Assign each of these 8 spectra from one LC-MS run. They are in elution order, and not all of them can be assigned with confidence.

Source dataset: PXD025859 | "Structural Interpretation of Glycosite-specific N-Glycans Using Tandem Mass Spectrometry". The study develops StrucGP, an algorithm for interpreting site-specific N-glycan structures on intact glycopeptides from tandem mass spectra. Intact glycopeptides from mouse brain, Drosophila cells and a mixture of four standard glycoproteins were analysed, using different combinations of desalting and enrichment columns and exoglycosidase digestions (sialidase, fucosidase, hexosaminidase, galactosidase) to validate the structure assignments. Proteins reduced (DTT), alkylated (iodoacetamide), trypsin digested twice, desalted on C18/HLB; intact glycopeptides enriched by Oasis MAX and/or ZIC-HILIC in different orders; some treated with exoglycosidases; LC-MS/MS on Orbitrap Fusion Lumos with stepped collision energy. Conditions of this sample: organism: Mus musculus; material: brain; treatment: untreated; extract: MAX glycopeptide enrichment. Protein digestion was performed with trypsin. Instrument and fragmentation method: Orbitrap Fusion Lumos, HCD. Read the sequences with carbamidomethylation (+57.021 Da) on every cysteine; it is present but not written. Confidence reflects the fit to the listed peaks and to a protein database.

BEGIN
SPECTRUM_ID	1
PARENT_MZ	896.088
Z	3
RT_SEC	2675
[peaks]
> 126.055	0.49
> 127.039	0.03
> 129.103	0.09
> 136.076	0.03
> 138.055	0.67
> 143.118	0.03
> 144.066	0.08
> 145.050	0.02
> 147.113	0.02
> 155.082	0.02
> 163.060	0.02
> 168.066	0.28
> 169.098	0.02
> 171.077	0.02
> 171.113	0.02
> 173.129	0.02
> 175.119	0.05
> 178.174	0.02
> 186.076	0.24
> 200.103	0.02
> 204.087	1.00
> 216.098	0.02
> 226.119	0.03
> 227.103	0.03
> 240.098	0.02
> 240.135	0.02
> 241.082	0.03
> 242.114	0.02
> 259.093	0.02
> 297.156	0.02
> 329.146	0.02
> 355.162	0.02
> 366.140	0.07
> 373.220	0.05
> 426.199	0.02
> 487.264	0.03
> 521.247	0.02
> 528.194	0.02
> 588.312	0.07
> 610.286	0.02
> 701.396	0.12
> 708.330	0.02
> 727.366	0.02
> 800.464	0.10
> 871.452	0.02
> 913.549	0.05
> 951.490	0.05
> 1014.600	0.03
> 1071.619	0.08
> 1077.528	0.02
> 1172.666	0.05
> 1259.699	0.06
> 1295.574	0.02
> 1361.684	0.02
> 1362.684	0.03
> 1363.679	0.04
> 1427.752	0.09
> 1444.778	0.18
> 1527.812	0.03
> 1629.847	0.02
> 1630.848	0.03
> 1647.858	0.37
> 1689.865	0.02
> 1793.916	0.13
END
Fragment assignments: 175.12 [y1 +R], 373.22 [y3 +PT], 487.26 [y4 +N], 588.31 [y5 +T], 701.40 [y6 +I], 800.46 [y7 +V], 913.55 [y8 +L], 1014.60 [y9 +T], 1071.62 [y10 +G], 1172.67 [y11 +T], 1259.70 [y12 +S], 727.37 [b8-NH3], 138.06 [HexNAc fragment oxonium], 144.07 [HexNAc fragment oxonium], 168.07 [HexNAc-2H2O oxonium], 186.08 [HexNAc-H2O oxonium], 204.09 [HexNAc oxonium], 366.14 [HexHexNAc oxonium], 528.19 [Hex2HexNAc oxonium], 1444.78 [Y0], 1647.86 [Y1], 1793.92 [Y1+Fuc], 216.10 [int. TN]
Assignment: AN(+1241.45)STGTLVITNPTR [90%]

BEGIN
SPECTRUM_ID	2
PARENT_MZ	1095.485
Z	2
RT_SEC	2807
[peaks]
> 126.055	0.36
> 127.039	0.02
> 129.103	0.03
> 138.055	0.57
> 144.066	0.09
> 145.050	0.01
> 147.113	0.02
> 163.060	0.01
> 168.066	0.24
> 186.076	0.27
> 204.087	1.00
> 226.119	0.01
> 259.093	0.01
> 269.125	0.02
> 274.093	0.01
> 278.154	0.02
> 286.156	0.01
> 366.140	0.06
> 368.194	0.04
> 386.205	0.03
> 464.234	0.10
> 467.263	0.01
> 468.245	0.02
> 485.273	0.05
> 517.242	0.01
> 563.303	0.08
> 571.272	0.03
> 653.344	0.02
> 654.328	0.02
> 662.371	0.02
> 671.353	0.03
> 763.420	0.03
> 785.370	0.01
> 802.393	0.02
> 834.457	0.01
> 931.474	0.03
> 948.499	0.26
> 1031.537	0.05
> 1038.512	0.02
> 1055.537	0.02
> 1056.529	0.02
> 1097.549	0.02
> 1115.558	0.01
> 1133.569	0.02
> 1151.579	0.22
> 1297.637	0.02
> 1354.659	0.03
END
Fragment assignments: 147.11 [y1 +K], 278.15 [y2 +M], 464.23 [y3 +W], 563.30 [y4 +V], 662.37 [y5 +V], 763.42 [y6 +T], 834.46 [y7 +A], 386.21 [b4], 485.27 [b5 +V], 671.35 [b6 +W], 802.39 [b7 +M], 129.10 [y1-H2O], 269.13 [b3-H2O], 368.19 [b4-H2O], 467.26 [b5-H2O], 468.25 [b5-NH3], 653.34 [b6-H2O], 654.33 [b6-NH3], 785.37 [b7-NH3], 138.06 [HexNAc fragment oxonium], 144.07 [HexNAc fragment oxonium], 168.07 [HexNAc-2H2O oxonium], 186.08 [HexNAc-H2O oxonium], 204.09 [HexNAc oxonium], 366.14 [HexHexNAc oxonium], 948.50 [Y0], 1151.58 [Y1], 1297.64 [Y1+Fuc], 1354.66 [Y2], 286.16 [int. VW]
Assignment: N(+1241.45)ATVVWMK [90%]

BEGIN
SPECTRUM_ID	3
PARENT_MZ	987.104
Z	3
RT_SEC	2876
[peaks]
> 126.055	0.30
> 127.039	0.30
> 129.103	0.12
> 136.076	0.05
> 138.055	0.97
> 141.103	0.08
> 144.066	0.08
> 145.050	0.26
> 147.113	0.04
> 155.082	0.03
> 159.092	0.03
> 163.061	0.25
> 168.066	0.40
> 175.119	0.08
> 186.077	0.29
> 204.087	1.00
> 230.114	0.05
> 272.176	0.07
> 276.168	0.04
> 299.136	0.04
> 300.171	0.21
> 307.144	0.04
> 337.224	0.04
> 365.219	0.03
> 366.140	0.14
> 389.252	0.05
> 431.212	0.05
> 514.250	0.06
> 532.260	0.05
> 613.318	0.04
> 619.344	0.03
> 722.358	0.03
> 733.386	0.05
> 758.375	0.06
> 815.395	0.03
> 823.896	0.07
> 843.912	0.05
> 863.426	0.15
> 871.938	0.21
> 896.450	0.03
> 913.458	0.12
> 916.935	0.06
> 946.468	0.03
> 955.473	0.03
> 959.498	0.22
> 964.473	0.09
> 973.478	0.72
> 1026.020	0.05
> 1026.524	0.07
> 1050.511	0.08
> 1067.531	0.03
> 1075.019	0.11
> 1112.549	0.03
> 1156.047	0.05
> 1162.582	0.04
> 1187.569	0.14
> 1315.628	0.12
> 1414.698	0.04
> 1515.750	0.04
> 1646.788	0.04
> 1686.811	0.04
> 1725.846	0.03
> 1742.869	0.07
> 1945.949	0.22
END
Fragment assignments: 175.12 [y1 +R], 276.17 [y2 +T], 389.25 [y3 +L], 619.34 [y5 +TE], 733.39 [y6 +N], 1112.55 [y9 +QHN], 722.36 [y12²⁺ +MTV], 815.40 [y13²⁺ +W], 300.17 [b2 +IW], 431.21 [b3 +M], 532.26 [b4 +T], 896.45 [b7 +VQH], 514.25 [b4-H2O], 613.32 [b5-H2O], 272.18 [a2], 138.06 [HexNAc fragment oxonium], 144.07 [HexNAc fragment oxonium], 168.07 [HexNAc-2H2O oxonium], 186.08 [HexNAc-H2O oxonium], 204.09 [HexNAc oxonium], 366.14 [HexHexNAc oxonium], 871.94 [Y0²⁺], 973.48 [Y1²⁺], 1075.02 [Y2²⁺], 1156.05 [Y3²⁺], 1742.87 [Y0], 1945.95 [Y1], 159.09 [immonium W]
Assignment: IWMTVQHN(+1216.42)NTELTR [90%]

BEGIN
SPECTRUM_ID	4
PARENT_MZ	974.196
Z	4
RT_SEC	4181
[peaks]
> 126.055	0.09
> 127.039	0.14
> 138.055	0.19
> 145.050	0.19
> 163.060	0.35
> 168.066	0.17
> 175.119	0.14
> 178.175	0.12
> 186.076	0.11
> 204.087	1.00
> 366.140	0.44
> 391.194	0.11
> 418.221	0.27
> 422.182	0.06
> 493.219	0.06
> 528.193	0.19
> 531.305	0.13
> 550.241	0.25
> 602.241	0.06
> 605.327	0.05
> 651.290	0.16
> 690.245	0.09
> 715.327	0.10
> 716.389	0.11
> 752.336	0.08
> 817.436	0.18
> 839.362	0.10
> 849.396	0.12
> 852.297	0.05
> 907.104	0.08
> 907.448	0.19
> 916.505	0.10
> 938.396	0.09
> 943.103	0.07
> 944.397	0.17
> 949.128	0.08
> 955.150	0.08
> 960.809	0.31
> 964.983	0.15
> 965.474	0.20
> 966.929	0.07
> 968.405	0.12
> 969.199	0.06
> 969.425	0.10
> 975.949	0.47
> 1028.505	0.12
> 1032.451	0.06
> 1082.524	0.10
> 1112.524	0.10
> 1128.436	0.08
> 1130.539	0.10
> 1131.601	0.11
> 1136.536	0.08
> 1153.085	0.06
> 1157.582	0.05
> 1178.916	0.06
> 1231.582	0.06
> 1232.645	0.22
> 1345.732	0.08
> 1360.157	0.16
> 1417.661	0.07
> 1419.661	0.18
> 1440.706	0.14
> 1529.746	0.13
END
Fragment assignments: 175.12 [y1 +R], 422.18 [y3 +CS], 493.22 [y4 +A], 550.24 [y5 +G], 651.29 [y6 +T], 752.34 [y7 +T], 839.36 [y8 +S], 968.41 [y9 +E], 1128.44 [y10 +C], 138.06 [HexNAc fragment oxonium], 168.07 [HexNAc-2H2O oxonium], 186.08 [HexNAc-H2O oxonium], 204.09 [HexNAc oxonium], 366.14 [HexHexNAc oxonium], 528.19 [Hex2HexNAc oxonium], 960.81 [Y1³⁺], 1028.51 [Y2³⁺], 1082.52 [Y3³⁺], 1136.54 [Y4³⁺], 1440.71 [Y1²⁺]
Assignment: WLNRPQN(+1216.42)ISILTLCESTTGACSR [90%]

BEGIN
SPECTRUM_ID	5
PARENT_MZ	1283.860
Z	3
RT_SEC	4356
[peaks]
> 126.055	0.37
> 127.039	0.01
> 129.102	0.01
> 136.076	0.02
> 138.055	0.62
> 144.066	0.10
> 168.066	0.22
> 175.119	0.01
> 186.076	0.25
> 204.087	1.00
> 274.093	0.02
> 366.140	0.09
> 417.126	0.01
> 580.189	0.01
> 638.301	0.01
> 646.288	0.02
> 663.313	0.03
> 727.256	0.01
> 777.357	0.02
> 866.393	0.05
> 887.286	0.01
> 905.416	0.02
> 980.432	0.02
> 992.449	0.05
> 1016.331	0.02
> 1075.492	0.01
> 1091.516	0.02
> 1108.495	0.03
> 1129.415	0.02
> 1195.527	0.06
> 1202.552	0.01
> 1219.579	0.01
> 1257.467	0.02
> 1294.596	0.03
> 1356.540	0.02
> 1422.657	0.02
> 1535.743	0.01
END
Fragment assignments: -
Assignment: unknown

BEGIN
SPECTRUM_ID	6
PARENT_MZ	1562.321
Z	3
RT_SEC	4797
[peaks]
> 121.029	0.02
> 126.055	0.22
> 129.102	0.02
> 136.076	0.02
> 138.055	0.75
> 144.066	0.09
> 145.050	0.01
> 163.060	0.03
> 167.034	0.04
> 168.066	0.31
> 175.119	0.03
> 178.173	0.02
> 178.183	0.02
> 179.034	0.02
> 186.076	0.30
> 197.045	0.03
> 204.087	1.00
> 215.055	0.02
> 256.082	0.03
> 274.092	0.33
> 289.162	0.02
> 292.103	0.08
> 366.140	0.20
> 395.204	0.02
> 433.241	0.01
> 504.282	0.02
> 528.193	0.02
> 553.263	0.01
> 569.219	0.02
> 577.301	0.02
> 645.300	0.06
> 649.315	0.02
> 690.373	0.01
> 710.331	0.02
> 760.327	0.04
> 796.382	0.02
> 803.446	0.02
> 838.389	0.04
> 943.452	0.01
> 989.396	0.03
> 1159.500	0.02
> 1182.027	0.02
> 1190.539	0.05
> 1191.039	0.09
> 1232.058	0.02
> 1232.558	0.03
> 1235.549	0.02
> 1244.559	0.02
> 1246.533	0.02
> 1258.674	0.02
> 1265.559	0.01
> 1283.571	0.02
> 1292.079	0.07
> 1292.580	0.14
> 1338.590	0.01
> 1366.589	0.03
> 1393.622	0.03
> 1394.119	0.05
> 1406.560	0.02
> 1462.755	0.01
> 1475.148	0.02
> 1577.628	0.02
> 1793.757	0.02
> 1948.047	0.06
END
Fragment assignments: 175.12 [y1 +R], 395.20 [y3 +GY], 645.30 [y5 +SY], 760.33 [y6 +D], 989.40 [y8 +ND], 1159.50 [y10 +GL], 1246.53 [y11 +S], 1406.56 [y12 +C], 1577.63 [y14 +GN], 504.28 [b4], 803.45 [b6 +WL], 138.06 [HexNAc fragment oxonium], 144.07 [HexNAc fragment oxonium], 168.07 [HexNAc-2H2O oxonium], 186.08 [HexNAc-H2O oxonium], 204.09 [HexNAc oxonium], 366.14 [HexHexNAc oxonium], 528.19 [Hex2HexNAc oxonium], 1190.54 [Y0²⁺], 1292.08 [Y1²⁺], 1393.62 [Y2²⁺], 136.08 [immonium Y], 1191.04 [Y0²⁺ M+1], 1292.58 [Y1²⁺ M+1], 1394.12 [Y2²⁺ M+1]
Assignment: FKLDWLGNCSGLNDDSYGYR, glycosylated (about 2305 Da of glycan, composition uncertain) [90%]

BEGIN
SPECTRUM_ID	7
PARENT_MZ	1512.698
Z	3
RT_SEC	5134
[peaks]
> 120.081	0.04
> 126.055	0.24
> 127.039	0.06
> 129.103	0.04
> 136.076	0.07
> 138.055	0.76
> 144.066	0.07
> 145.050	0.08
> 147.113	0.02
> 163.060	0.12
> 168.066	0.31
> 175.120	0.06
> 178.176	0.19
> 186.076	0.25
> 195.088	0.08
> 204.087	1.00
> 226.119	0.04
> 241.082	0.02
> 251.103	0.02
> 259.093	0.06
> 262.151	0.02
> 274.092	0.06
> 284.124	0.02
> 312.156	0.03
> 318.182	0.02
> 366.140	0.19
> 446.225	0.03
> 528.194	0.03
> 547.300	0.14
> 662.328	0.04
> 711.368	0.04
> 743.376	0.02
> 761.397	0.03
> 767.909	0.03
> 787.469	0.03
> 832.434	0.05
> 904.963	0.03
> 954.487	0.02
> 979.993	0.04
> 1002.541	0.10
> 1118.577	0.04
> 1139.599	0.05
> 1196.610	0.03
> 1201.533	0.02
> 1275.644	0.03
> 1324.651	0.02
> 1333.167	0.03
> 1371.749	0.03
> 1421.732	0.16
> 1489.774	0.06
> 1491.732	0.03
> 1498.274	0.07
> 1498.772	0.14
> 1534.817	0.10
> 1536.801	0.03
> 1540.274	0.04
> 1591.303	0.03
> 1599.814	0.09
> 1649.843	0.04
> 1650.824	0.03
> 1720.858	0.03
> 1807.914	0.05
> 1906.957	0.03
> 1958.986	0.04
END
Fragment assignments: 175.12 [y1 +R], 262.15 [y2 +S], 547.30 [y4 +WV], 662.33 [y5 +D], 761.40 [y6 +V], 832.43 [y7 +A], 1002.54 [y9 +GL], 1139.60 [y10 +H], 1421.73 [y13 +PNA], 711.37 [y13²⁺], 1534.82 [y14 +L], 767.91 [y14²⁺], 1649.84 [y15 +D], 1807.91 [y17 +SA], 1118.58 [y21²⁺], 1196.61 [y23²⁺ +GV], 743.38 [b8-NH3], 138.06 [HexNAc fragment oxonium], 144.07 [HexNAc fragment oxonium], 168.07 [HexNAc-2H2O oxonium], 186.08 [HexNAc-H2O oxonium], 204.09 [HexNAc oxonium], 366.14 [HexHexNAc oxonium], 528.19 [Hex2HexNAc oxonium], 1498.27 [Y0²⁺], 1599.81 [Y1²⁺], 195.09 [int. HG], 120.08 [immonium F], 1498.77 [Y0²⁺ M+1]
Assignment: AFIN(+1540.53)GTGVETVVSADLPNAHGLAVDWVSR [90%]

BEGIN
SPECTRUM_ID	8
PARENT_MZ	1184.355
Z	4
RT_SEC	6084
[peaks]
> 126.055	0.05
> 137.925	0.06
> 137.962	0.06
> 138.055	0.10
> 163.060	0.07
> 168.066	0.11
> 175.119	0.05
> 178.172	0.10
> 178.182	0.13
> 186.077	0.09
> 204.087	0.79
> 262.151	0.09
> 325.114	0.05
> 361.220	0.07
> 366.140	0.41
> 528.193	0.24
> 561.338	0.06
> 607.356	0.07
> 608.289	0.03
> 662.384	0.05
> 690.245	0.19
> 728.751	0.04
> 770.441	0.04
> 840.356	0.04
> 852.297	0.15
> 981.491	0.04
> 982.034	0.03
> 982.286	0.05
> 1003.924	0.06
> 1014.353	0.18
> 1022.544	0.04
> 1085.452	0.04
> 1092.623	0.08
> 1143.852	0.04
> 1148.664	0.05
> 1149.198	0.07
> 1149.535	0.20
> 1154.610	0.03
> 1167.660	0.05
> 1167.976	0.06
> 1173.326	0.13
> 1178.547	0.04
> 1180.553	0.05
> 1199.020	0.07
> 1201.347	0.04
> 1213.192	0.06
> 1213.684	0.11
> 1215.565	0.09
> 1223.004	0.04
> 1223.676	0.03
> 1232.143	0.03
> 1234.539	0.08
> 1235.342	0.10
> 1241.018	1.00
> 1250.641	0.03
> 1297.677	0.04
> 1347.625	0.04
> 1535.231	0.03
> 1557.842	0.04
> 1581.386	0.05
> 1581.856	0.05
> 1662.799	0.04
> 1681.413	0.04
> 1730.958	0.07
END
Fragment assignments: 175.12 [y1 +R], 262.15 [y2 +S], 361.22 [y3 +V], 561.34 [y5 +SL], 662.38 [y6 +T], 1730.96 [y33²⁺], 607.36 [b6], 1148.66 [b23²⁺], 1213.19 [b24²⁺ +E], 138.06 [HexNAc fragment oxonium], 168.07 [HexNAc-2H2O oxonium], 186.08 [HexNAc-H2O oxonium], 204.09 [HexNAc oxonium], 366.14 [HexHexNAc oxonium], 528.19 [Hex2HexNAc oxonium], 1173.33 [Y0³⁺], 1241.02 [Y1³⁺], 1213.68 [b24²⁺ M+1]
Assignment: GHLVLSPPPPHTGPALISALNILEGFN(+1216.42)LTSLVSR [90%]